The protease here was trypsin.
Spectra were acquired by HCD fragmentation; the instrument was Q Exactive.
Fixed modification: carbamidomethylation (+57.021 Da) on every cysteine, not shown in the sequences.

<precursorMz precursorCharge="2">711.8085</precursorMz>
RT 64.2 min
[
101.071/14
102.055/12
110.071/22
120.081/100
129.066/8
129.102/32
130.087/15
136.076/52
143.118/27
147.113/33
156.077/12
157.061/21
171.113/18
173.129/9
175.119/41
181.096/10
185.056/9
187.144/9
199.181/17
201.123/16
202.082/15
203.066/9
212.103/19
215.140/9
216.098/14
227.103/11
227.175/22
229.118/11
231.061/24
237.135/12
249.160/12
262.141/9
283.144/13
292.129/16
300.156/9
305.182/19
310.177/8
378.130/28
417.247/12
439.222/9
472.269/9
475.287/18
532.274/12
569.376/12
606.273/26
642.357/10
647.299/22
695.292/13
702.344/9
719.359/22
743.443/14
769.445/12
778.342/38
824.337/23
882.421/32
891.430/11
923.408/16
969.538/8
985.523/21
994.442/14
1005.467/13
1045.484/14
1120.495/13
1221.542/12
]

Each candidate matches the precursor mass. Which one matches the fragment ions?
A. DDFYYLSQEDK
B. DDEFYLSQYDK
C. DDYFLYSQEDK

A - DDFYYLSQEDK. Ion types: b and y; matched: 8 for A, 3 for B and 5 for C.

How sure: confident, 99%
Fragment matches: imm. Q at 101.071 | imm. E at 102.055 | imm. F at 120.081 | y(1)-H2O at 129.102 | y(1)-NH3 at 130.087 | imm. Y at 136.076 | y(1) at 147.113 | a(2) at 203.066 | b(2) at 231.061 | y(2) at 262.141 | b(3) at 378.130 | y(5) at 606.273 | y(6) at 719.359 | y(7) at 882.421 | y(8) at 1045.484